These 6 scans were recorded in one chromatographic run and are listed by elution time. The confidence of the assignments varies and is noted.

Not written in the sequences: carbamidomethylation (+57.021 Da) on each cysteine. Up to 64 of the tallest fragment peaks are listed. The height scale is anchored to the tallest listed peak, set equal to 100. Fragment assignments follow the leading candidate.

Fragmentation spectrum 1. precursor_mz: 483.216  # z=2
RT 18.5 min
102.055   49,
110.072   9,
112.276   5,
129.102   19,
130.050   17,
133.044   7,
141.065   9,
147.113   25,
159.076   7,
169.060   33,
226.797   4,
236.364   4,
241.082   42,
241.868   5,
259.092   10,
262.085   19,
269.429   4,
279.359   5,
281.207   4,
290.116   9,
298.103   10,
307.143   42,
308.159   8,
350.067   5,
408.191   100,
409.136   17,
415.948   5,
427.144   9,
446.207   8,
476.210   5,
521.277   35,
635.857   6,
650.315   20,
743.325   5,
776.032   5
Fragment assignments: 147.11 [y1 +K] | 307.14 [y2 +C] | 408.19 [y3 +T] | 521.28 [y4 +I] | 650.32 [y5 +E] | 129.10 [y1-18] | 290.12 [y2-17] | 169.06 [b2-18] | 298.10 [b3-18] | 427.14 [b4-18] | 102.06 [a1] | 159.08 [a2] | 241.08 [int(EE-18)] | 259.09 [int(EE)] | 262.09 [int(TC)] | 133.04 [immonium C(cam)]
Proposed sequence: EGEEITCK [confident, 99%]
Precursor neutral mass: 964.417 Da

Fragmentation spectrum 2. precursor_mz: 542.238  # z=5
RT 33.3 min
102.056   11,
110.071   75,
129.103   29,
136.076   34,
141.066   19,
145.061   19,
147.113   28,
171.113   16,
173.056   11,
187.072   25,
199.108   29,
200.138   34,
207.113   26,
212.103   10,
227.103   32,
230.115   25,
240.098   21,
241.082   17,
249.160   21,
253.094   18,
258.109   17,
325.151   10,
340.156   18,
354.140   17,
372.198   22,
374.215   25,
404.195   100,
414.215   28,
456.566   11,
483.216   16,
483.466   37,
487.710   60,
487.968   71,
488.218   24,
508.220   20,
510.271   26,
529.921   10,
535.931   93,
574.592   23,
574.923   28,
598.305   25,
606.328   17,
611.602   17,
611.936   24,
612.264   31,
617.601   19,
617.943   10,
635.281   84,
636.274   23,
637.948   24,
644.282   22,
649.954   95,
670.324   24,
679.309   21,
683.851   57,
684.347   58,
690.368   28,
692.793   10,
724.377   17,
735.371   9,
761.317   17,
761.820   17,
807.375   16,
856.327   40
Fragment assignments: 374.22 [y4] | 598.31 [y6 +SH] | 735.37 [y7 +H] | 635.28 [y11^2] | 692.79 [y12^2 +D] | 761.32 [y13^2 +H] | 574.59 [y15^3 +VT] | 617.60 [y16^3 +E] | 649.95 [y17^3 +P] | 173.06 [b2 +DG] | 145.06 [a2] | 354.14 [int(THD)] | 679.31 [int(PEVTHD)] | 102.06 [immonium E] | 110.07 [immonium H] | 136.08 [immonium Y] | 574.92 [y15^3 M+1] | 761.82 [y13^2 M+1]
Proposed sequence: DGPTSSTNPEVTHDPCNYHSHAGAR [fairly confident, 90%]
Precursor neutral mass: 2706.154 Da

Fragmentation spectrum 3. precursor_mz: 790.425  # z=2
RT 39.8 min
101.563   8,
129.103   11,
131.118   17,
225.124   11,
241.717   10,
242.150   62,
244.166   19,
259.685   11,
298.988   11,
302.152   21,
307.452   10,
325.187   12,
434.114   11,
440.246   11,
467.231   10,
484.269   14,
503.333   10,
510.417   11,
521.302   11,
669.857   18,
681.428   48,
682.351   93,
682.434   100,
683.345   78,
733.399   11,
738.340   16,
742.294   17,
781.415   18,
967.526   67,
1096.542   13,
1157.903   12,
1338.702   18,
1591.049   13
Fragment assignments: 503.33 [y4] | 967.53 [y8] | 1338.70 [y11 +LEE] | 669.86 [y11^2] | 242.15 [b2 +LQ] | 484.27 [b4 +LE] | 129.10 [y1-18] | 225.12 [b2-17] | 781.42 [prec-18^2]
Proposed sequence: LQLEEPHTETVRK [fairly confident, 90%]
Precursor neutral mass: 1578.835 Da

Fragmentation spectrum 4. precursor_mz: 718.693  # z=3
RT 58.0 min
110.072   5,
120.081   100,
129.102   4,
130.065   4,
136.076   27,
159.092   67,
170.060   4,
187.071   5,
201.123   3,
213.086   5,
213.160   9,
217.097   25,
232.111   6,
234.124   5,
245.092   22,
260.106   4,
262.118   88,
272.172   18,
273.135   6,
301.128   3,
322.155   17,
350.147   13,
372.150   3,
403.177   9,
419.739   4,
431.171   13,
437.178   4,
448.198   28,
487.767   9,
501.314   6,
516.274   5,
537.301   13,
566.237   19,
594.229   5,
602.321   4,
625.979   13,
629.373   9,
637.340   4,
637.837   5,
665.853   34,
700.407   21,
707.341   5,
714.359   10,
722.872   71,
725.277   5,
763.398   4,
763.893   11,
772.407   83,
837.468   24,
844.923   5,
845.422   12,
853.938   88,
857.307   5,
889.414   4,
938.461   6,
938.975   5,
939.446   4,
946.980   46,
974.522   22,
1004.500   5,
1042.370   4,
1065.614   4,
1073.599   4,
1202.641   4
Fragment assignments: 272.17 [y2 +PR] | 501.31 [y4 +TK] | 629.37 [y5 +Q] | 700.41 [y6 +A] | 837.47 [y7 +H] | 974.52 [y8 +H] | 487.77 [y8^2] | 1073.60 [y9 +V] | 537.30 [y9^2] | 1202.64 [y10 +E] | 637.34 [y11^2 +A] | 665.85 [y12^2 +G] | 722.87 [y13^2 +N] | 772.41 [y14^2 +V] | 853.94 [y15^2 +Y] | 946.98 [y16^2 +W] | 262.12 [b2 +FN] | 448.20 [b3 +W] | 714.36 [y13-17^2] | 763.40 [y14-18^2] | 763.89 [y14-17^2] | 845.42 [y15-17^2] | 938.46 [y16-17^2] | 245.09 [b2-17] | 431.17 [b3-17] | 594.23 [b4-17] | 234.12 [a2] | 273.14 [int(NW-28)] | 301.13 [int(NW)] | 322.16 [int(WY-28)] | 350.15 [int(WY)] | 372.15 [int(NGAE)] | 110.07 [immonium H] | 120.08 [immonium F] | 136.08 [immonium Y] | 159.09 [immonium W] | 637.84 [y11^2 M+1]
Proposed sequence: FNWYVNGAEVHHAQTKPR [confident, 99%]
Precursor neutral mass: 2153.057 Da

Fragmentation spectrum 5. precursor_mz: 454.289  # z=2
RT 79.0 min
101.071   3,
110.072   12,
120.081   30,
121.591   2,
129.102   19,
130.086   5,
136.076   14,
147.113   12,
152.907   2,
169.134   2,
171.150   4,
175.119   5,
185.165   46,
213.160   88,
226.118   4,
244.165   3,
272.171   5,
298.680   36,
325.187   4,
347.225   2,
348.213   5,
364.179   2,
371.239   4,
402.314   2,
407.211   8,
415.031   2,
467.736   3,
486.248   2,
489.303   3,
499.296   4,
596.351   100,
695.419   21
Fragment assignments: 175.12 [y1 +R] | 272.17 [y2 +P] | 371.24 [y3 +V] | 499.30 [y4 +Q] | 596.35 [y5 +P] | 298.68 [y5^2] | 695.42 [y6 +V] | 348.21 [y6^2] | 213.16 [b2 +VL] | 185.17 [a2] | 226.12 [int(PQ)] | 325.19 [int(VPQ)] | 101.07 [immonium Q]
Proposed sequence: VLVPQVPR [confident, 99%]
Precursor neutral mass: 906.563 Da

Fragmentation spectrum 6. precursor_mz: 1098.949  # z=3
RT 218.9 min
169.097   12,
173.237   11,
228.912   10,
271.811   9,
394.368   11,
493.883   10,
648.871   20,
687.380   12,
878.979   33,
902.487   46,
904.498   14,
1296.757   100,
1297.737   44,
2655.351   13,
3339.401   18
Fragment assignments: 902.49 [y8] | 1296.76 [y12] | 648.87 [y12^2] | 904.50 [b8] | 687.38 [b12^2] | 878.98 [b16^2] | 169.10 [int(PA)]
Proposed sequence: LVLRGSYDLQDLLAQAELPAILGTELNLQK [tentative, 60%]
Precursor neutral mass: 3293.825 Da

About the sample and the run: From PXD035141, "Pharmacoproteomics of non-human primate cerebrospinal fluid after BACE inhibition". Organism: Macaca mulatta. CSF (50 µL) digested with LysC and trypsin by FASP, desalted on C18 STAGE tips. 1 µg peptides on EASY-nLC 1000, 50 cm C18 column, 270 min gradient, Q Exactive, top 10 fragmentation, label-free quantification. The sample: material: cerebrospinal fluid. The proteins had been digested by trypsin. The peptide ions were fragmented by HCD; the mass spectrometer was Q Exactive.